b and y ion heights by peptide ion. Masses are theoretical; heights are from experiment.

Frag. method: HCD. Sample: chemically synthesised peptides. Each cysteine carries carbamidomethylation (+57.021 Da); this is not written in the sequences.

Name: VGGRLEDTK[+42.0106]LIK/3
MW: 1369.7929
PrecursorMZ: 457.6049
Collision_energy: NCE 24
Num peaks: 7
147.113 20 y1
157.097 10 b2
260.197 20 y2
607.859 110 y10^2
636.370 999 y11^2
644.434 20 y5
759.461 10 y6

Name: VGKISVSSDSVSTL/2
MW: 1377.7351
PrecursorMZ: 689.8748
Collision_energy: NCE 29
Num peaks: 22
132.102 190 y1
157.097 30 b2
233.150 999 y2
285.192 170 b3
320.182 320 y3
398.276 300 b4
419.250 30 y4
437.237 90 b9^2
480.753 200 b10^2
485.308 180 b5
530.288 40 b11^2
573.804 120 b12^2
584.377 430 b6
624.328 80 b13^2
671.409 200 b7
758.441 70 b8
795.373 90 y8
873.468 250 b9
960.500 430 b10
1059.568 589 b11
1146.600 360 b12
1247.648 60 b13

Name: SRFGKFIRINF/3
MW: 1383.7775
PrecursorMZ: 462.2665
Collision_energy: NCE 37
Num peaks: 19
166.086 470 y1
244.140 450 b2
280.129 50 y2
288.666 40 b5^2
362.200 310 b6^2
391.209 140 b3
393.213 20 y3
418.742 40 b7^2
448.230 659 b4
496.793 589 b8^2
497.795 60 y8^2
549.314 450 y4
553.335 90 b9^2
576.325 939 b5
610.357 549 b10^2
662.398 999 y5
723.394 90 b6
809.467 569 y6
836.478 60 b7

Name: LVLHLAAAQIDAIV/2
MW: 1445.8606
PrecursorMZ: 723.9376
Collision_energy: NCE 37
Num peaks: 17
118.086 60 y1
213.160 160 b2
231.170 260 y2
359.734 50 b7^2
395.253 190 b8^2
459.282 260 b9^2
463.303 390 b4
515.824 30 b10^2
573.338 50 b11^2
576.387 490 b5
647.424 549 b6
718.461 839 b7
789.498 999 b8
917.557 989 b9
1030.641 100 b10
1145.668 280 b11
1216.705 240 b12

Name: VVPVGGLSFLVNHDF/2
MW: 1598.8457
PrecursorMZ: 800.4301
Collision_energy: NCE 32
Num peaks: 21
166.086 60 y1
199.144 200 b2
281.113 30 y2
296.197 80 b3
395.265 10 b4
418.172 310 y3
452.287 20 b5
532.215 440 y4
631.283 240 y5
652.835 20 y12^2
701.362 859 y13^2
717.891 20 b14^2
744.367 200 y6
750.896 40 y14^2
891.436 150 y7
978.468 380 y8
1091.552 90 y9
1148.573 120 y10
1205.595 999 y11
1304.663 220 y12
1401.716 250 y13

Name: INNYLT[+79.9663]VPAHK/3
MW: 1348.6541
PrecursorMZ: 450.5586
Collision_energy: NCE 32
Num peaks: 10
147.113 170 y1
226.634 90 y4^2
228.134 250 b2
276.169 20 y5^2
284.172 240 y2
342.177 170 b3
355.209 100 y3
452.262 999 y4
505.241 100 b4
551.330 80 y5

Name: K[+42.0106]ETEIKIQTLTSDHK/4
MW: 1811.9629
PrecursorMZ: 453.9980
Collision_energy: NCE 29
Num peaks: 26
147.113 60 y1
243.619 30 y4^2
284.172 400 y2
294.143 100 y5^2
300.155 280 b2
371.877 20 b9^3
386.216 20 b6^2
399.199 80 y3
401.203 120 b3
442.758 60 b7^2
443.254 70 b11^3
486.231 390 y4
506.787 140 b8^2
530.246 190 b4
556.293 20 b14^3
557.311 160 b9^2
585.828 40 y10^2
587.278 999 y5
642.370 30 y11^2
643.330 200 b5
700.362 70 y6
765.406 10 b13^2
771.425 40 b6
801.410 50 y7
884.509 40 b7
1012.567 20 b8

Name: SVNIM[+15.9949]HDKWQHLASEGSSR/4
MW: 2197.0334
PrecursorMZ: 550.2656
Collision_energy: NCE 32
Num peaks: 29
175.119 90 y1
187.108 270 b2
262.151 40 y2
301.151 70 b3
406.204 250 y4
472.233 220 y9^2
535.247 160 y5
536.263 90 y10^2
546.597 70 y14^3
595.609 130 y15^3
622.279 599 y6
629.302 80 y11^2
633.304 200 y16^3
671.318 909 y17^3
675.315 100 b18^3
693.316 999 y7
696.828 180 b11^2
698.329 60 b6
704.341 60 y18^3
750.863 160 y13^2
806.400 340 y8
819.393 230 y14^2
832.404 40 b14^2
892.910 180 y15^2
943.459 160 y9
1006.474 30 y17^2
1071.518 40 y10
1257.597 30 y11
1385.692 30 y12

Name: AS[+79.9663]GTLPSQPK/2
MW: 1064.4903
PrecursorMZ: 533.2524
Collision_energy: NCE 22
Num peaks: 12
147.113 90 y1
239.043 40 b2
244.166 150 y2
335.200 10 y6^2
397.112 50 b4
459.256 40 y4
510.196 50 b5
556.309 999 y5
669.393 180 y6
770.441 40 y7
822.339 30 b8
827.462 90 y8

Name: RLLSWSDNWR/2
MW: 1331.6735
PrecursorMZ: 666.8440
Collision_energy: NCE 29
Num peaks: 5
175.119 285 y1
475.241 999 y3
858.447 856 b7
972.490 143 b8
1176.580 143 y9

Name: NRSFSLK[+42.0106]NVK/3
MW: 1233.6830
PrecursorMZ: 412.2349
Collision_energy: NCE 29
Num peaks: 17
147.113 180 y1
246.181 110 y2
265.668 50 y4^2
271.151 110 b2
296.646 50 b5^2
322.211 70 y5^2
358.183 260 b3
360.224 310 y3
365.727 10 y6^2
505.252 410 b4
530.330 999 y4
560.827 30 y9^2
592.284 539 b5
643.414 350 y5
705.368 80 b6
730.446 200 y6
875.473 10 b7

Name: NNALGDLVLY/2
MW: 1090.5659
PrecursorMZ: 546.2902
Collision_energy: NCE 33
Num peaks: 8
182.081 999 y1
229.093 150 b2
295.165 519 y2
300.130 280 b3
413.214 120 b4
585.263 200 b6
698.347 250 b7
797.415 160 b8

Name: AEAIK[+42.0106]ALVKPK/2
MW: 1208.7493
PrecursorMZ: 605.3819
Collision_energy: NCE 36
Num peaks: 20
147.113 180 y1
201.087 999 b2
244.166 679 y2
272.124 839 b3
278.160 30 b5^2
372.261 460 y3
385.208 90 b4
413.281 230 y7^2
469.823 120 y8^2
471.329 150 y4
505.342 150 y9^2
555.314 70 b5
569.863 30 y10^2
584.413 250 y5
626.351 100 b6
655.450 699 y6
739.435 40 b7
825.556 689 y7
938.640 200 y8
1009.677 180 y9

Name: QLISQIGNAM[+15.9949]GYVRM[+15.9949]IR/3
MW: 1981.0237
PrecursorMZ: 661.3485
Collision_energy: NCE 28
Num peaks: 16
175.119 53 y1
242.150 347 b2
288.203 42 y2
355.234 158 b3
442.266 21 b4
529.268 32 y8^2
564.786 21 y9^2
570.325 21 b5
621.808 53 y10^2
650.318 852 y11^2
706.860 652 y12^2
770.890 242 y13^2
774.404 63 b14^2
814.406 999 y14^2
870.948 652 y15^2
927.490 53 y16^2